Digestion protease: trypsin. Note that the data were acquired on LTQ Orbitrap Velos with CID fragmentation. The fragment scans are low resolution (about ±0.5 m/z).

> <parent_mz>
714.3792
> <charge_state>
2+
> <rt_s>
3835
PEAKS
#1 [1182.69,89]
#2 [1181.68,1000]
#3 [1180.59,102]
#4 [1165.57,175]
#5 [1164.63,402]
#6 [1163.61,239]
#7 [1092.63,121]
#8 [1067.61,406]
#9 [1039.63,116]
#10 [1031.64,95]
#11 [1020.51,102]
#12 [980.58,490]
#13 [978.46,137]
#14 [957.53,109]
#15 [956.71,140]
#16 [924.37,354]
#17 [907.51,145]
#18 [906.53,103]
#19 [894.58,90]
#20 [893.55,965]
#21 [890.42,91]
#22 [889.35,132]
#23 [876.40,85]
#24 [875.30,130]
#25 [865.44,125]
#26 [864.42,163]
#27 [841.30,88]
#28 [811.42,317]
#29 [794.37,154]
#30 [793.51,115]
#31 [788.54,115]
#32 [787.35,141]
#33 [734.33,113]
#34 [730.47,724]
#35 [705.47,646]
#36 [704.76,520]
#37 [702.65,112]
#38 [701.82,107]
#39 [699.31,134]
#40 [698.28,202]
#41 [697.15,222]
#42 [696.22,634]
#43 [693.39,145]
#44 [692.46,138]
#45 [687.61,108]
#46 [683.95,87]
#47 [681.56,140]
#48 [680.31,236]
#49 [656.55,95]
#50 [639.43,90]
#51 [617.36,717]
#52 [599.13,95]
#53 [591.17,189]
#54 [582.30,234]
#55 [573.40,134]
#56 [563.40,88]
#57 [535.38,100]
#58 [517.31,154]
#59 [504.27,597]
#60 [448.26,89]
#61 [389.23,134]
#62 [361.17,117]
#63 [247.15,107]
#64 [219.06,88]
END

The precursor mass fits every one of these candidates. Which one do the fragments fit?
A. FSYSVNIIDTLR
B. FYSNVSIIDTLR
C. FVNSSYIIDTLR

Answer C: FVNSSYIIDTLR. Matched b and y ions stand at 8 for A, 8 for B and 17 for C.

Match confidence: almost certain
Peak identities: y3 389.23, y4 504.27, y5 617.36, y6 730.47, y7 893.55, y8 980.58, y9 1067.61, y10 1181.68, b2 247.15, b3 361.17, b4 448.26, b5 535.38, b7 811.42, b8 924.37, b9 1039.63, y10-H2O 1163.61, y10-NH3 1164.63, b5-H2O 517.31, b6-H2O 680.31, b7-H2O 793.51, b7-NH3 794.37, b8-H2O 906.53, b8-NH3 907.51, parent-H2O(2+) 705.47, y7 13C 894.58, y10-NH3 13C 1165.57, y10 13C 1182.69